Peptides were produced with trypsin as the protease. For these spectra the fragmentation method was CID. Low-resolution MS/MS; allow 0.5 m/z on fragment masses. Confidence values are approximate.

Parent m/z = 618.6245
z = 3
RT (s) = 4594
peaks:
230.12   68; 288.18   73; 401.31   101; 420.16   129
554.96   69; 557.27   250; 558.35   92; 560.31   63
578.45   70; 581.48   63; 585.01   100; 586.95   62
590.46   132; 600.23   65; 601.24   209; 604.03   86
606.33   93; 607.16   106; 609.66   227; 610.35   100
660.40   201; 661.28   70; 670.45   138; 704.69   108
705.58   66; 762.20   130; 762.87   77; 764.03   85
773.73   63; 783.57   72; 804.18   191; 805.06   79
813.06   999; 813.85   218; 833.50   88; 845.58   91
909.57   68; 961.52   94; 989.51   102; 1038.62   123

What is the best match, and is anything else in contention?
TKTDNDAFGAYLHMGGR
ID confidence: 0.99

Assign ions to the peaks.
b2 230.12, y4 420.16, y10++ 554.96, y5 557.27, y5 iso1 558.35, b5 560.31, y11-H2O++ 581.48, y16+++ 585.01, y11++ 590.46, y6 670.45, y13++ 704.69, y14++ 762.20, b14++ 783.57, y15++ 813.06, y7 833.50, y9 961.52

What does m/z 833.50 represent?
m/z: 833.50 | Ion: y7 | Description: the last 7 residues (YLHMGGR), charge 1+

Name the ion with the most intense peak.
Ion: y15++. m/z: 813.06. Corresponds to the last 15 residues (TDNDAFGAYLHMGGR), charge 2+.